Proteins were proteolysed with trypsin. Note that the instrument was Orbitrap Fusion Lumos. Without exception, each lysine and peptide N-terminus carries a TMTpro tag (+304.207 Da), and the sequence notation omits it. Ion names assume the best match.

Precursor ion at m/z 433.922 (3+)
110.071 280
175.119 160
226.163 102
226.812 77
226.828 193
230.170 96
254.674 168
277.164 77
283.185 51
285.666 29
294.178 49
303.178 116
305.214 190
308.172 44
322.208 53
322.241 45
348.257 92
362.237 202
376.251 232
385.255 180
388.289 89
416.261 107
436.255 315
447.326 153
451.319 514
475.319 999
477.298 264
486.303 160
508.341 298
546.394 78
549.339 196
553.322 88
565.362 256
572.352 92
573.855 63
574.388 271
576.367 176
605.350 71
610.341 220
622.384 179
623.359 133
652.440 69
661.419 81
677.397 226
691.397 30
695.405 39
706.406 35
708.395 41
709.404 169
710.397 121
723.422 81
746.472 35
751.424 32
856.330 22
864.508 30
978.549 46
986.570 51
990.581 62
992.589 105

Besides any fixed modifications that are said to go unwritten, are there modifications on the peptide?
No, there is none to report.

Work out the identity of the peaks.
imm(H) at 110.071, y1 at 175.119, y5-H2O 2+ at 303.178, intact tag at 305.214, y3 at 385.255, b1 at 436.255, y4 at 486.303, b2 at 549.339, y5-H2O at 605.350, y5 at 623.359, b3 at 677.397, y6 at 751.424, y7 at 864.508

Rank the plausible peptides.
MLQHTPIR
Conf.: 0.99
Close rivals: nothing close
Probable co-eluting peptide: ATVLGHIQR, charge 3, m/z 433.60; its peaks: y3 at 416.261, b2 at 477.298, y4 at 553.322, b3 at 576.367, y5 at 610.341, y6 at 723.422, b5 at 746.472